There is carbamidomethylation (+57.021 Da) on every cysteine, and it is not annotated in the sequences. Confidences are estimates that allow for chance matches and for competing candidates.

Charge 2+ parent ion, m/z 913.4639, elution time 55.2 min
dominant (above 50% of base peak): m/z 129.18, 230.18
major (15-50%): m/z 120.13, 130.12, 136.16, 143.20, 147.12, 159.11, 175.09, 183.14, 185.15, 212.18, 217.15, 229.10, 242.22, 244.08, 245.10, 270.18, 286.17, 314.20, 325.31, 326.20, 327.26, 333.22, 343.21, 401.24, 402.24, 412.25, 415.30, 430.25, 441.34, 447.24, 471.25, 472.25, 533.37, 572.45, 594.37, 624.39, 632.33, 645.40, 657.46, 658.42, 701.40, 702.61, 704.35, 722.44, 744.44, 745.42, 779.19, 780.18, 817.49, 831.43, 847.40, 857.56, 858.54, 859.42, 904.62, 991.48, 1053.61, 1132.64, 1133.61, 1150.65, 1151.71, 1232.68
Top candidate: TKLNDNSAFLQFNWK (99%)
Mods: none
Monoisotopic mass: 1824.9159 Da
Precursor error: -1.4 ppm
Matched intensity: 40%
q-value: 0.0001
Species: Exaiptasia diaphana
Observed mass: 1824.913 Da
Order not shown by the fragments: T1-K2, N4-D5, N6-S7, A8-F9
Labelled peaks: 120.13: imm F | 129.18: y1-H2O | 147.12: y1 | 159.11: imm W | 212.18: b2-H2O | 230.18: b2 | 325.31: b3-H2O | 326.20: b3-NH3 | 333.22: y2 | 343.21: b3 | 430.25: y3-NH3 | 447.24: y3 | 572.45: b5 | 594.37: y4 | 658.42: a6 | 704.35: y5-H2O | 722.44: y5 | 817.49: y6-H2O | 904.62: p-H2O++ | 991.48: b9 | 1053.61: y8 | 1232.68: b11

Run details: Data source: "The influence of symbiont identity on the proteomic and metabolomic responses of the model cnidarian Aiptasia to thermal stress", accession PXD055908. The sample was taken from Exaiptasia diaphana. Sample conditions: material: host tissue fraction (symbionts removed). Enzymatic digestion was performed using trypsin. Note that the data were acquired on Orbitrap Fusion Lumos with HCD fragmentation. MS2 resolution: low (0.5 m/z tolerance).